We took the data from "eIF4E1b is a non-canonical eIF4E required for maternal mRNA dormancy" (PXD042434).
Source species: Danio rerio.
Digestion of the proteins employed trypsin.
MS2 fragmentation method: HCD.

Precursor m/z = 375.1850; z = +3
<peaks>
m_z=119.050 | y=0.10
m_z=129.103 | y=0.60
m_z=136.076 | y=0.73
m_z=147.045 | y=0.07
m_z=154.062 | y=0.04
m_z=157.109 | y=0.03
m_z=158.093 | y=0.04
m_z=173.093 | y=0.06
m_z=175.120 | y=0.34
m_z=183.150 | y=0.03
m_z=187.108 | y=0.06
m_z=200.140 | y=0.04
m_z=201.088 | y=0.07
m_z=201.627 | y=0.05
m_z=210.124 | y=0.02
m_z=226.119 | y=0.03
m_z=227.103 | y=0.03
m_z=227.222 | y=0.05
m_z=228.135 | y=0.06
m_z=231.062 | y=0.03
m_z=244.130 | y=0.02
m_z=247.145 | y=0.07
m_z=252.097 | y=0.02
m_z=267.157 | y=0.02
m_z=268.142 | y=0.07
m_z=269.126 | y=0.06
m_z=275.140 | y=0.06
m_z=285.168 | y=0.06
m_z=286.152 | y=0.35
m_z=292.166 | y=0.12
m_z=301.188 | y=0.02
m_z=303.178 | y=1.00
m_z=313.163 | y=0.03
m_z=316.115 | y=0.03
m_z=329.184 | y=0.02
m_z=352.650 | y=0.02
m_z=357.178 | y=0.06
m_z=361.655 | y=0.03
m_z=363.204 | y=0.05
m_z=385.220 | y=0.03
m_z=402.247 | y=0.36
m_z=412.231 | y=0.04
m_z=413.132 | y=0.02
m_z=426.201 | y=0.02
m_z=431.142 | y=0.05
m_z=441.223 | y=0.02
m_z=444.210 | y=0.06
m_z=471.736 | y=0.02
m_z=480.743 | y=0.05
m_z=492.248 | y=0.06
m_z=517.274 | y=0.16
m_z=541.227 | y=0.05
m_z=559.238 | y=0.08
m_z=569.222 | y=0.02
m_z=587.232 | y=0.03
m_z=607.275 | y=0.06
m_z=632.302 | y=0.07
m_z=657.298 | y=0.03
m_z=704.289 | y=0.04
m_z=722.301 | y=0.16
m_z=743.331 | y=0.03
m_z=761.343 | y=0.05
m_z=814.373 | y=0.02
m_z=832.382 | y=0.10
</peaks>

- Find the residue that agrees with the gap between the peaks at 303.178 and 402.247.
  The two peaks differ by 99.069; this matches valine (V), residue mass 99.068.

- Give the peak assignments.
  175.12 y1 | 303.18 y2 | 402.25 y3 | 201.63 y3(2+) | 517.27 y4 | 632.30 y5 | 761.34 y6 | 832.38 y7 | 480.74 y8(2+) | 292.17 b2 | 363.20 b3 | 492.25 b4 | 607.28 b5 | 722.30 b6 | 361.66 b6(2+) | 157.11 y1-H2O | 158.09 y1-NH3 | 285.17 y2-H2O | 286.15 y2-NH3 | 385.22 y3-NH3 | 743.33 y6-H2O | 814.37 y7-H2O | 471.74 y8-H2O(2+) | 275.14 b2-NH3 | 704.29 b6-H2O | 352.65 b6-H2O(2+) | 173.09 int AE-CO | 200.14 int KA | 201.09 int AE | 228.14 int VQ | 231.06 int DD | 316.12 int AED | 329.18 int KAE | 431.14 int AEDD | 444.21 int KAED | 136.08 Imm-Y

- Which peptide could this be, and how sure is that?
  #1 YKAEDDVQR: 99%